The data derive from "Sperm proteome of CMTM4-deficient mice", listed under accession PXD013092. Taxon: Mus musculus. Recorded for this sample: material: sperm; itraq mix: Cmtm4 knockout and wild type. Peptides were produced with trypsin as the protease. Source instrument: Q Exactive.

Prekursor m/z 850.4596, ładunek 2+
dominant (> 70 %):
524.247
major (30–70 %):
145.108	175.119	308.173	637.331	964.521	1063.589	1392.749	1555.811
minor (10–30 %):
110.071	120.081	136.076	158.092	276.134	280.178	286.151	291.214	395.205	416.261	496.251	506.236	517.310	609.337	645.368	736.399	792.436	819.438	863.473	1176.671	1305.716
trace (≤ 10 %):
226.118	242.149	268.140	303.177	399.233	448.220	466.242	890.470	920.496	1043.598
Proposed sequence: [iTRAQ4plex]-YSELVTAFQTLQR - confident
Modifications: an iTRAQ 4-plex tag on the N-terminus | Elemental formula: C74[13C]3H122N19[15N]O23 | Calculated monoisotopic mass: 1698.9063 Da | Precursor error: -1.0 ppm | Explained intensity: 87% | Bond coverage: 12 of 12 | Taxon: Mus musculus | Residues whose order the peaks leave open: none
Explained peaks: 120.081 imm(F) | 136.076 imm(Y) | 145.108 intact tag | 158.092 y1-NH3 | 175.119 y1 | 242.149 internal-LQ | 276.134 internal-FQ | 280.178 a1 | 286.151 y2-NH3 | 303.177 y2 | 308.173 b1 | 395.205 b2 | 399.233 y3-NH3 | 416.261 y3 | 448.220 internal-TAFQ | 496.251 a3 | 506.236 b3-H2O | 517.310 y4 | 524.247 b3 | 609.337 a4 | 637.331 b4 | 645.368 y5 | 736.399 b5 | 792.436 y6 | 819.438 b6-H2O | 863.473 y7 | 890.470 b7-H2O | 964.521 y8 | 1063.589 y9 | 1176.671 y10 | 1305.716 y11 | 1392.749 y12